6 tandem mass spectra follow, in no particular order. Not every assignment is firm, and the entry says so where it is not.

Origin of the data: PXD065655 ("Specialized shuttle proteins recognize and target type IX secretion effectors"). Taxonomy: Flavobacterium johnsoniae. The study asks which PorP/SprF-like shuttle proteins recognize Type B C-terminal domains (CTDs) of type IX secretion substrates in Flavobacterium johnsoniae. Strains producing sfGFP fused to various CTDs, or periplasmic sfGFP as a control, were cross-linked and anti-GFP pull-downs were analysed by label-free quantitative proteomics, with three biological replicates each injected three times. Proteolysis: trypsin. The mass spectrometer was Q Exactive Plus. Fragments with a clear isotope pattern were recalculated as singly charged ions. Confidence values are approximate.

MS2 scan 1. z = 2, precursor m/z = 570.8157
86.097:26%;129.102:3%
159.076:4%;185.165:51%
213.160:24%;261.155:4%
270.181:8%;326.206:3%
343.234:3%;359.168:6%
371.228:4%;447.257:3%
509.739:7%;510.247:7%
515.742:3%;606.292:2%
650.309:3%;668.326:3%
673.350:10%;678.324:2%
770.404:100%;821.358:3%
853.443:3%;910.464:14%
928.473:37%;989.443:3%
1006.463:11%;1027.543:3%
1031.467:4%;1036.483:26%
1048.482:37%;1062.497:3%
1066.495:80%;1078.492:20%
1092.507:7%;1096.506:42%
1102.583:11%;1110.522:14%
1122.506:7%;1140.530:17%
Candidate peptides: unknown

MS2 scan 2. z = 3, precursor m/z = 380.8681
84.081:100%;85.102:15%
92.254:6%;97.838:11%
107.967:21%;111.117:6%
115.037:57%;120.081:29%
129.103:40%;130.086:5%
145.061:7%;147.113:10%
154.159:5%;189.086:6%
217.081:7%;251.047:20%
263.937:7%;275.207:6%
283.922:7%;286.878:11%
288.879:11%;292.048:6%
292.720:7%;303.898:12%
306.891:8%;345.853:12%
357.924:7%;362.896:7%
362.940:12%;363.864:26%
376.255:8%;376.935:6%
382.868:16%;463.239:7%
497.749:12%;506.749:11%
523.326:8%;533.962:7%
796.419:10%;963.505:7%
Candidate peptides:
  KSETD(cam)FTKK - 0.70
  anything else - 0.30
Fragment ions:
84.081:100% imm(K-17);85.102:15% unknown
92.254:6% unknown;97.838:11% unknown
107.967:21% unknown;111.117:6% unknown
115.037:57% unknown;120.081:29% imm(F)
129.103:40% y1-18;130.086:5% y1-17
145.061:7% unknown;147.113:10% y1
154.159:5% unknown;189.086:6% unknown
217.081:7% unknown;251.047:20% unknown
263.937:7% unknown;275.207:6% y2
283.922:7% unknown;286.878:11% unknown
288.879:11% unknown;292.048:6% unknown
292.720:7% unknown;303.898:12% unknown
306.891:8% unknown;345.853:12% unknown
357.924:7% unknown;362.896:7% unknown
362.940:12% unknown;363.864:26% unknown
376.255:8% y3;376.935:6% unknown
382.868:16% unknown;463.239:7% y7^2+
497.749:12% b8^2+;506.749:11% y8^2+
523.326:8% y4;533.962:7% unknown
796.419:10% y6;963.505:7% unknown

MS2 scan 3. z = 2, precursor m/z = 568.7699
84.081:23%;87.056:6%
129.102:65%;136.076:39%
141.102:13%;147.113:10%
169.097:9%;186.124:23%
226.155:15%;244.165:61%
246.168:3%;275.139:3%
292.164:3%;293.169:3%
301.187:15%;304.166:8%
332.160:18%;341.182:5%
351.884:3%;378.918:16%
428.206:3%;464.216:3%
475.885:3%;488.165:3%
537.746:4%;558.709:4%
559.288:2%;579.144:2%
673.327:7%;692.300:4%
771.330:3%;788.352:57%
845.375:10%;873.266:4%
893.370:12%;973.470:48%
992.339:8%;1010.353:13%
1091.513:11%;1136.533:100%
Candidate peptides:
  YK(cam)DNNSNPK - 0.35
  YKD(cam)NNSNPK - 0.30
  (cam)-YKDNNSNPK - 0.05
  anything else - 0.30
The doubt is over which residue is modified.
Fragment ions (best match):
84.081:23% imm(K-17);87.056:6% imm(N)
129.102:65% y1-18;136.076:39% imm(Y)
141.102:13% unknown;147.113:10% y1
169.097:9% unknown;186.124:23% unknown
226.155:15% y2-18;244.165:61% y2
246.168:3% unknown;275.139:3% unknown
292.164:3% unknown;293.169:3% unknown
301.187:15% unknown;304.166:8% unknown
332.160:18% b2-17;341.182:5% y3-17
351.884:3% unknown;378.918:16% unknown
428.206:3% unknown;464.216:3% b3
475.885:3% unknown;488.165:3% unknown
537.746:4% unknown;558.709:4% unknown
559.288:2% y5;579.144:2% unknown
673.327:7% y6;692.300:4% b5
771.330:3% y7-17;788.352:57% y7
845.375:10% unknown;873.266:4% unknown
893.370:12% b7;973.470:48% y8
992.339:8% unknown;1010.353:13% unknown
1091.513:11% unknown;1136.533:100% precursor

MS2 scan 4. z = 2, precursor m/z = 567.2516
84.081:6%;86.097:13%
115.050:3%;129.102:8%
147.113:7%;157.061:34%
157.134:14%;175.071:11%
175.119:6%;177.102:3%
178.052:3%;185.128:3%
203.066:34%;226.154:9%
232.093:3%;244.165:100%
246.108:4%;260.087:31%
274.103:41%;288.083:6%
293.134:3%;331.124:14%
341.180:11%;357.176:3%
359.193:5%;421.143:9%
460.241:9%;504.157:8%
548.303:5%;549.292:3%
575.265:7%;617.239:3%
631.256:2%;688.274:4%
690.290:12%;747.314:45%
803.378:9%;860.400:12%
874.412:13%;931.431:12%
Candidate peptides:
  SDAID(cam)DTDPK - 0.30
  SD(cam)AIDDTDPK - 0.25
  (cam)-SDAIDDTDPK - 0.15
  anything else - 0.30
The doubt is over which residue is modified.
Fragment ions (best match):
84.081:6% imm(K-17);86.097:13% imm(L/I)
115.050:3% unknown;129.102:8% y1-18
147.113:7% y1;157.061:34% unknown
157.134:14% AI-28 internal;175.071:11% a2
175.119:6% unknown;177.102:3% unknown
178.052:3% unknown;185.128:3% AI internal
203.066:34% b2;226.154:9% y2-18
232.093:3% unknown;244.165:100% y2
246.108:4% a3;260.087:31% D(cam)D-28 internal
274.103:41% b3;288.083:6% D(cam)D internal
293.134:3% unknown;331.124:14% unknown
341.180:11% y3-18;357.176:3% AID(cam) internal
359.193:5% y3;421.143:9% unknown
460.241:9% y4;504.157:8% D(cam)DTD internal
548.303:5% unknown;549.292:3% unknown
575.265:7% y5;617.239:3% unknown
631.256:2% unknown;688.274:4% unknown
690.290:12% unknown;747.314:45% y6
803.378:9% unknown;860.400:12% y7
874.412:13% unknown;931.431:12% y8

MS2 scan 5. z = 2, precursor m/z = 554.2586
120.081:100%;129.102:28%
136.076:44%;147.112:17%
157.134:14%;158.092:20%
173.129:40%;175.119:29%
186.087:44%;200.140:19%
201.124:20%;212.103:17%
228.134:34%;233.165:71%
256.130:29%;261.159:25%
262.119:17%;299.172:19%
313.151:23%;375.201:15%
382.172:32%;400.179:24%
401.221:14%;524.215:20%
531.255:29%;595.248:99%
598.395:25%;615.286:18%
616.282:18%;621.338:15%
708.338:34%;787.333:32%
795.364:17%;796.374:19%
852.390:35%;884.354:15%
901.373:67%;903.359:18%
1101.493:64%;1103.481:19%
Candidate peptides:
  (fo)-NLGSIADM(ox)SR - 0.85
  anything else - 0.15
Fragment ions:
120.081:100% unknown;129.102:28% unknown
136.076:44% unknown;147.112:17% unknown
157.134:14% unknown;158.092:20% y1-17
173.129:40% unknown;175.119:29% y1
186.087:44% unknown;200.140:19% unknown
201.124:20% unknown;212.103:17% unknown
228.134:34% a2;233.165:71% unknown
256.130:29% b2;261.159:25% unknown
262.119:17% unknown;299.172:19% unknown
313.151:23% b3;375.201:15% unknown
382.172:32% b4-18;400.179:24% b4
401.221:14% unknown;524.215:20% y4
531.255:29% y5-64;595.248:99% y5
598.395:25% unknown;615.286:18% unknown
616.282:18% unknown;621.338:15% unknown
708.338:34% y6;787.333:32% unknown
795.364:17% y7;796.374:19% unknown
852.390:35% y8;884.354:15% unknown
901.373:67% unknown;903.359:18% unknown
1101.493:64% unknown;1103.481:19% unknown

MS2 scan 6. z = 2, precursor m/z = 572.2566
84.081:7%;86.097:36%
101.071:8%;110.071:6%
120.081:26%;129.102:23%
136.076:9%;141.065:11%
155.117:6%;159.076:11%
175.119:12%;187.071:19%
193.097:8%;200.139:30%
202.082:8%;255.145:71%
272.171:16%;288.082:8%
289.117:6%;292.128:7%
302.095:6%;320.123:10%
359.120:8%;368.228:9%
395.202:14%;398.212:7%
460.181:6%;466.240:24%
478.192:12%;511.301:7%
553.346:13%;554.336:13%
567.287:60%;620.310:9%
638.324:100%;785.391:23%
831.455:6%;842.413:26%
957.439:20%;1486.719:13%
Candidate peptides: no peptide assigned